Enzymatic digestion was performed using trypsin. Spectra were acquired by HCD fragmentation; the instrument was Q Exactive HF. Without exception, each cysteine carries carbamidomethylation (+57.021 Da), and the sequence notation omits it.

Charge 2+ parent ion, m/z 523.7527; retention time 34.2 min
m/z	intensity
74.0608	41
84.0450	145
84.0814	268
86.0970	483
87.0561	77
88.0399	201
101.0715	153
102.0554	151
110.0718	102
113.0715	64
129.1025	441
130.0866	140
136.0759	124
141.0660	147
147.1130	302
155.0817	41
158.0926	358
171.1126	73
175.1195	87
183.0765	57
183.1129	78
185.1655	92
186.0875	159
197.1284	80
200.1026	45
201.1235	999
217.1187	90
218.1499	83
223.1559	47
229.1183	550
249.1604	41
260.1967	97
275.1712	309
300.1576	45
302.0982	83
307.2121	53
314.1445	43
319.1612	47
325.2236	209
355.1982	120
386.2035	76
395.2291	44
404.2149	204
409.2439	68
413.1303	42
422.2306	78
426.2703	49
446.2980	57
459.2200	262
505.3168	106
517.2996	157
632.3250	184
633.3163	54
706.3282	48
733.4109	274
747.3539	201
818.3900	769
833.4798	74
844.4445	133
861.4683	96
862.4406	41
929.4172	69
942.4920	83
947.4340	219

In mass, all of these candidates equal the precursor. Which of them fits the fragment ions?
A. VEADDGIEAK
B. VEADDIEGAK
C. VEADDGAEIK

B

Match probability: 99%
Peak assignments: {"y1 +K": 147.1130, "y2 +A": 218.1499, "y3 +G": 275.1712, "y4 +E": 404.2149, "y5 +I": 517.2996, "y6 +D": 632.3250, "y7 +D": 747.3539, "y8 +A": 818.3900, "y9 +E": 947.4340, "b2 +VE": 229.1183, "b3 +A": 300.1576, "y1-H2O": 129.1025, "y1-NH3": 130.0866, "y4-H2O": 386.2035, "y9-H2O": 929.4172, "a2": 201.1235, "internal-ADD": 302.0982, "immonium E-H2O": 84.0450, "immonium K-NH3": 84.0814, "immonium L/I": 86.0970, "immonium D": 88.0399, "immonium E": 102.0554}